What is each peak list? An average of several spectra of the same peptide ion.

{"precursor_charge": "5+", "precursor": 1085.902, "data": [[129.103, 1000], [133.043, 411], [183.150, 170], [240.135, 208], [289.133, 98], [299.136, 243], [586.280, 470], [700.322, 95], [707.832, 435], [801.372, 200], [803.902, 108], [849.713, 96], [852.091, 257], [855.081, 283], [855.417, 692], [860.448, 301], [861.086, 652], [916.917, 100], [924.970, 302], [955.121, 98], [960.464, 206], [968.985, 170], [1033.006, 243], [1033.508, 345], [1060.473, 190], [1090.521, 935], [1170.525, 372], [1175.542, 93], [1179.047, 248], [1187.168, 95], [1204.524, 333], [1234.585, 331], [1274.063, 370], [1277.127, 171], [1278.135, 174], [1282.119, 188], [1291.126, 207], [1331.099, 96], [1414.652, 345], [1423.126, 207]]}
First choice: ARLEC(cam)EINTYRSLLESEDC(cam)KLPSNPC(cam)ATTNAC(cam)EKPIGSC(cam)VTNPC(cam)GPR (prob. 90%)
Mods: carbamidomethylation on C5, carbamidomethylation on C19, carbamidomethylation on C26, carbamidomethylation on C32, carbamidomethylation on C39 and carbamidomethylation on C44
Formula: C221H362N68O79S6
Share of listed intensity explained: 67%
Protein match: Keratin, type I cuticular Ha3-II (KRT33B, Q14525)
Species: Homo sapiens
Residues the ladder does not order: A1-L13, S16-E17, P22-S23, P25-K34, P35-I36, G37-S38, C39-V40, P43-R47
Assignments:
133.043 Imm-C(cam)
289.133 internal C(cam)K
299.136 internal PSN
586.280 y5
700.322 y6
707.832 y13++
801.372 y7
803.902 b13++
849.713 y23+++
860.448 b14++
861.086 b21+++
924.970 b15++
960.464 b24+++
1033.006 b17++
1033.508 b17++ M+1
1060.473 y9
1090.521 b18++
1170.525 b19++
1204.524 y11
1234.585 b20++
1274.063 y23++
1282.119 b21-H2O++
1291.126 b21++
1331.099 y24++
1414.652 y13
1423.126 y26++

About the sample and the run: The sample under study is from Homo sapiens. Frag. method: HCD.